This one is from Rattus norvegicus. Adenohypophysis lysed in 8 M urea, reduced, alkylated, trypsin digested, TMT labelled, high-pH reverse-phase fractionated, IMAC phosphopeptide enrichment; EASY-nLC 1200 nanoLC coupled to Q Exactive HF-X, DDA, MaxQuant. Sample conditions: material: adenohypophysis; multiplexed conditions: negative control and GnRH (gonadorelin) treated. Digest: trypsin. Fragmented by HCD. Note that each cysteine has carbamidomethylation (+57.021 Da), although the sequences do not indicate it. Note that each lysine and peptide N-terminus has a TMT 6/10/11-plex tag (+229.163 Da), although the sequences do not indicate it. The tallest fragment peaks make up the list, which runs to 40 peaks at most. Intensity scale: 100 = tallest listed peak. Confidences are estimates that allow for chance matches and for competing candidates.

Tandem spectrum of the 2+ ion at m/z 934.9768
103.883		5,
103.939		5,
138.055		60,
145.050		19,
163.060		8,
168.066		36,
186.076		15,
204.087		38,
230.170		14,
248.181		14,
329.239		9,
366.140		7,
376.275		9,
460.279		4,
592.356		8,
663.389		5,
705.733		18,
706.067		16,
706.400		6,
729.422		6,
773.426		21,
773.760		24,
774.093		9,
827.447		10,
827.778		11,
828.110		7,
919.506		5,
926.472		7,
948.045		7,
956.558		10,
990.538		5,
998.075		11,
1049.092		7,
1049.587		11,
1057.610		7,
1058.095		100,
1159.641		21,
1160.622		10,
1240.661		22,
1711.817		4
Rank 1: VMCCVAQQASEK
Match confidence: fairly confident, 90%
Lower-ranked matches: none
Chemical formula: C71[13C]8H135N19[15N]2O24S3
Calculated mass: 1867.9360 Da
Matched intensity: 11%
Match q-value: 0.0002
Neutral mass: 1867.939 Da
Order taken from the database: C3-V5, S10-E11
Fragment assignments: 376.275 (y1), 592.356 (y3), 663.389 (y4), 919.506 (y6), 990.538 (y7), 329.239 (b1), 460.279 (b2), 926.472 (precursor-NH3++), 230.170 (tag ion)